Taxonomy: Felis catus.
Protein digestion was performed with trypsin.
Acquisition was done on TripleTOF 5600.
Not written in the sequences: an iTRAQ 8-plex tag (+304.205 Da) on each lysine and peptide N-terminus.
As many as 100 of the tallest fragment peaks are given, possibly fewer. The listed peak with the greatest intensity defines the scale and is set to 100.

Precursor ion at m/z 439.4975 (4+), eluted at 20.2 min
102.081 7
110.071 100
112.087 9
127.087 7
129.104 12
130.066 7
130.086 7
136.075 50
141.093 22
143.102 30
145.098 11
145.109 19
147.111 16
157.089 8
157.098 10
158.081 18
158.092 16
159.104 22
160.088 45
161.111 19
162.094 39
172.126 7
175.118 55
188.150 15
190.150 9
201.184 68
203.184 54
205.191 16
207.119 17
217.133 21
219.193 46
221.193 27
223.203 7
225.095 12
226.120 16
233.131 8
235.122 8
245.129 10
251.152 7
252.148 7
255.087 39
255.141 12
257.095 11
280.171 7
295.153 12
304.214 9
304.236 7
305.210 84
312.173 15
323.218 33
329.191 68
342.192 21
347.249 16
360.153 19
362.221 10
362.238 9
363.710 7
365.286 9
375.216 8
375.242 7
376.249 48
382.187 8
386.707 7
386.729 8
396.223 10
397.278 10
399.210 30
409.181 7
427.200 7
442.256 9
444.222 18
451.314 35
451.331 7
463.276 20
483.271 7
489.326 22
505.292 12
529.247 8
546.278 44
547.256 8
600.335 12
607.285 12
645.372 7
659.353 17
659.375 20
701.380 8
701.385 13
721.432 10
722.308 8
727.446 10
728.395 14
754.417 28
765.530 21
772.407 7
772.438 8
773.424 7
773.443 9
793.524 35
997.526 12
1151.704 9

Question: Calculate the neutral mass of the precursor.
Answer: It comes to 1753.961 Da, via (m/z − 1.00728) × 4.

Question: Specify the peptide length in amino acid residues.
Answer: It contains 13 residues.

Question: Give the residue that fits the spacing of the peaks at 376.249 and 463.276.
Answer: Peak-to-peak difference 87.027; matches serine (S), residue mass 87.032.

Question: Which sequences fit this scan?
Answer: ASHTAPQVLFSHR
Reliability: fairly confident
Lower-ranked matches: none

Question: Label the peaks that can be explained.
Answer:
y1: 175.118
y2: 312.173
y3: 399.210
y4: 546.278
y5: 659.353
b1: 376.249
b2: 463.276
b3: 600.335
b4: 701.385
b5: 772.438
b5^2: 386.707
b7: 997.526
y1-NH3: 158.092
y2-NH3: 295.153
y3-NH3: 382.187
y4-NH3: 529.247
y8-H2O^2: 483.271
b4-H2O^2: 342.192
b5-H2O: 754.417
internal APQV: 396.223
Imm-H: 110.071
Imm-R-NH3: 112.087
whole tag: 305.210

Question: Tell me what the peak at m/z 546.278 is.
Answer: The signal at m/z 546.278 is annotated y4: the last 4 residues (FSHR), charge 1+.